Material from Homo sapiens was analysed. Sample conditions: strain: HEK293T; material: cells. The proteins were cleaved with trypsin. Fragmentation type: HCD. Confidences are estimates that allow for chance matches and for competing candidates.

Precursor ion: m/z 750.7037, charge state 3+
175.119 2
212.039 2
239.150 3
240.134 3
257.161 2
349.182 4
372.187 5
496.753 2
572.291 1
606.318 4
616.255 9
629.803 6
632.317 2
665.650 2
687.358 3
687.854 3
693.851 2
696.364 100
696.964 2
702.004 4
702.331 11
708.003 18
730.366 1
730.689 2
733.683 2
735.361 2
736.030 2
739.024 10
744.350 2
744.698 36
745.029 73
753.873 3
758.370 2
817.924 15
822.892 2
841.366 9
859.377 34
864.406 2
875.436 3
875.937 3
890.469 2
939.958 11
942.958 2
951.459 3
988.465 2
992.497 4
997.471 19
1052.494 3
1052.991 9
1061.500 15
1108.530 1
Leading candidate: KQDEDKDKRDKEEKESSR
Confidence: 99%
Other possibilities: nothing close
Molecular formula: C89H152N30O38 | Bond coverage: 15 of 17 | Protein match: Serine/arginine repetitive matrix protein 1 (SRRM1, Q8IYB3) | Residues: 146-163 | Protein's organism: Homo sapiens | Measured neutral mass: 2249.089 Da
Matched peaks: y1 = 175.119 | y3 = 349.182 | y5 = 606.318 | y6 = 735.361 | y7 = 864.406 | y8 = 992.497 | y8(2+) = 496.753 | y10(2+) = 632.317 | y11(2+) = 696.364 | y12(2+) = 753.873 | y13(2+) = 817.924 | y14(2+) = 875.436 | y15(2+) = 939.958 | y16(2+) = 997.471 | y17(2+) = 1061.500 | y17(3+) = 708.003 | b2 = 257.161 | b3 = 372.187 | b5 = 616.255 | b6 = 744.350 | b7 = 859.377 | b9(2+) = 572.291 | b10(2+) = 629.803 | b11(2+) = 693.851 | b12(2+) = 758.370 | b13(2+) = 822.892 | b15(2+) = 951.459 | y11-18(2+) = 687.358 | y11-17(2+) = 687.854 | y16-18(2+) = 988.465 | y17-18(2+) = 1052.494 | y17-17(2+) = 1052.991 | b2-18 = 239.150 | b2-17 = 240.134 | b7-18 = 841.366 | precursor-18(3+) = 744.698 | precursor-17(3+) = 745.029 | y14(2+)+i = 875.937